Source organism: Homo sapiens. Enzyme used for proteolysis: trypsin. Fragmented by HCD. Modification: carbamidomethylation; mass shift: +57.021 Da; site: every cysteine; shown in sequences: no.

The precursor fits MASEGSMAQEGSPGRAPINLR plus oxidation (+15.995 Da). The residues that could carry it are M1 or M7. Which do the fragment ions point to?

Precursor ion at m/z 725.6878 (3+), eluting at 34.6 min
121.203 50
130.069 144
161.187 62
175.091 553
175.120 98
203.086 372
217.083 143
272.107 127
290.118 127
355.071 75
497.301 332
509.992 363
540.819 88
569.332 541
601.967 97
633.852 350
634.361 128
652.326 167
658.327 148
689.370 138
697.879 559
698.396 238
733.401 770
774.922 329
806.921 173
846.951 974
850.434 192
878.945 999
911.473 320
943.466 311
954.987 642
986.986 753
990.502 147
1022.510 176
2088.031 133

M7 accounts for b2 at 203.086, y17²⁺ at 878.945 and y19²⁺ at 986.986, which M1 cannot do. Assigned site M7: MASEGSM(ox)AQEGSPGRAPINLR.

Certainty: 99%
Assigned peaks:
175.091: a2
175.120: y1
203.086: b2
217.083: internal SE
272.107: b3-H2O
290.118: b3
497.301: y9²⁺
540.819: y10²⁺
569.332: y11²⁺
633.852: y12²⁺
658.327: y19³⁺
689.370: y13-NH3²⁺
697.879: y13²⁺
733.401: y14²⁺
774.922: y15-CH4SO²⁺
806.921: y15²⁺
846.951: y17-CH4SO²⁺
850.434: y16²⁺
878.945: y17²⁺
911.473: y18-CH4SO²⁺
943.466: y18²⁺
954.987: y19-CH4SO²⁺
986.986: y19²⁺
990.502: y20-CH4SO²⁺
1022.510: y20²⁺